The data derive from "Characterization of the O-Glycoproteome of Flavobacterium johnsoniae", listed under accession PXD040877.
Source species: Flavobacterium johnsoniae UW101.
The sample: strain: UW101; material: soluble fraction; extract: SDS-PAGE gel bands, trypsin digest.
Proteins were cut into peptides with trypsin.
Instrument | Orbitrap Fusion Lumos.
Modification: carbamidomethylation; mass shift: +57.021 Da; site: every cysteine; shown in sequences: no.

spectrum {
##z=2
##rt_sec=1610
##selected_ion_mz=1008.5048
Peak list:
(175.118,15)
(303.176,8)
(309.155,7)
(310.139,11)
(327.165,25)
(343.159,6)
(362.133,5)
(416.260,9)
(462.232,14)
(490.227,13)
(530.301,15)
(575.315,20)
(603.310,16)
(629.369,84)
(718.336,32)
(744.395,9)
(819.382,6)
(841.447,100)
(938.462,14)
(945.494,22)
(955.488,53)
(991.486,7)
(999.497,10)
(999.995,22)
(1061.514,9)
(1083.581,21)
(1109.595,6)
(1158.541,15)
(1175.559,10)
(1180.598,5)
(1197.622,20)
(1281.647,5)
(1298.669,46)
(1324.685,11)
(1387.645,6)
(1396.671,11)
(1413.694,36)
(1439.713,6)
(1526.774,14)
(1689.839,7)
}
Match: (+26)-KGDYLDTNKNPDVNLGAR (prob. 90%)
Theoretical neutral mass: 2015.0072 Da
Error: -6.0 ppm
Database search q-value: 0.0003
Protein: RagB/SusD domain protein (Fjoh_4815, A5FAF6)
Protein's organism: Flavobacterium johnsoniae
Fragment assignments: y1 175.12 | y3 303.18 | b3-H2O 309.16 | b3-NH3 310.14 | b3 327.17 | y4 416.26 | a4 462.23 | b4 490.23 | y5 530.30 | a5 575.32 | b5 603.31 | y6 629.37 | b6 718.34 | y7 744.40 | b7 819.38 | y8 841.45 | y9-NH3 938.46 | y9 955.49 | precursor-H2O++ 999.50 | precursor-NH3++ 1000.00 | b9 1061.51 | y10 1083.58 | b10-NH3 1158.54 | b10 1175.56 | y11-NH3 1180.60 | y11 1197.62 | y12-NH3 1281.65 | y12 1298.67 | b12 1387.65 | y13-NH3 1396.67 | y13 1413.69 | y14 1526.77 | y15 1689.84